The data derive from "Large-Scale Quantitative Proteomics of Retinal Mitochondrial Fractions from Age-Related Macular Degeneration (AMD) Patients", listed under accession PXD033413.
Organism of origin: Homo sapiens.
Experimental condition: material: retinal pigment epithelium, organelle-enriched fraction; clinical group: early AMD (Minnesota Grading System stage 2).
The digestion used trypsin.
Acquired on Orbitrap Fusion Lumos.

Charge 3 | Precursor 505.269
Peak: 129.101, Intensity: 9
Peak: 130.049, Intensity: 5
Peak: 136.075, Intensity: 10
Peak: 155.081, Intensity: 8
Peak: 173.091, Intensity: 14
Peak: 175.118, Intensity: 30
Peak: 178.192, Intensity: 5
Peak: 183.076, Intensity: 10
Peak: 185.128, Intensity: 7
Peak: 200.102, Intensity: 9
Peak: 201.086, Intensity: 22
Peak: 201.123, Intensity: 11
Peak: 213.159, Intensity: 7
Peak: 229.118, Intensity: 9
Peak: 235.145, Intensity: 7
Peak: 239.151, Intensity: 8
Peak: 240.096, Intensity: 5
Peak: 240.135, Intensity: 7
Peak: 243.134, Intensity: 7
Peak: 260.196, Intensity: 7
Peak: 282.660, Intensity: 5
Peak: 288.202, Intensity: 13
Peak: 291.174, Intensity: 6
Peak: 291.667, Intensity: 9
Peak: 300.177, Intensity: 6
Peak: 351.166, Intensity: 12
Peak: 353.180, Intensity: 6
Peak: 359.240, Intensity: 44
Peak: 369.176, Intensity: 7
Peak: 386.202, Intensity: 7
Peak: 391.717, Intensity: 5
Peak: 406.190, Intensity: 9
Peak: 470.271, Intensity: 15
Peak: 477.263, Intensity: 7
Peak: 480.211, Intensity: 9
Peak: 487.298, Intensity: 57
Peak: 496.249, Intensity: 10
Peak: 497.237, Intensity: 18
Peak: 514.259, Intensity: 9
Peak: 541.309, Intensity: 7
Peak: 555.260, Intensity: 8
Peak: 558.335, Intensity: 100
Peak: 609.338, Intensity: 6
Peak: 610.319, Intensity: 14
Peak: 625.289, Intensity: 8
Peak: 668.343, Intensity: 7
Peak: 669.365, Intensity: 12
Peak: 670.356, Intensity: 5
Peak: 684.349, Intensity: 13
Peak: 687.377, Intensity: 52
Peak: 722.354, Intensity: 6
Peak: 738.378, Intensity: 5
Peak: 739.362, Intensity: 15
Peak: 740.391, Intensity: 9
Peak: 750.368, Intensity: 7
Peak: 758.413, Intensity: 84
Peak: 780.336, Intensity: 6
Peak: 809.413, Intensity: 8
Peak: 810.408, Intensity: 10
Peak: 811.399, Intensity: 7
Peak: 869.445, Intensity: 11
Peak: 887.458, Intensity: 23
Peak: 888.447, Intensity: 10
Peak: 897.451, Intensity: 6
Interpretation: QKEQLEAEAQALR - very strong, 99%
Modified residues: none
Elemental formula: C63H108N20O23
Monoisotopic mass: 1512.7896 Da
Intensity explained: 71%
Bonds covered: 10 of 12
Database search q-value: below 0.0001
From protein: Pre-B-cell leukemia transcription factor-interacting protein 1 (PBXIP1, Q96AQ6)
Organism: Homo sapiens
Measured neutral mass: 1512.785 Da
Identified fragments:
internal EA-CO 173.091
y1 175.118
internal EA-H2O 183.076
internal AL 185.128
internal AQ 200.102
internal EA 201.086
b2-H2O 239.151
b2-NH3 240.135
internal LE 243.134
y2 288.202
y3 359.240
b3-NH3 369.176
b3 386.202
y4-NH3 470.271
y4 487.298
b4-H2O 496.249
b4-NH3 497.237
b4 514.259
y5-NH3 541.309
y5 558.335
b5-H2O 609.338
b5-NH3 610.319
y6-H2O 669.365
y6 687.377
b6-H2O 738.378
b6-NH3 739.362
y7 758.413
b7-H2O 809.413
y8-H2O 869.445
y8 887.458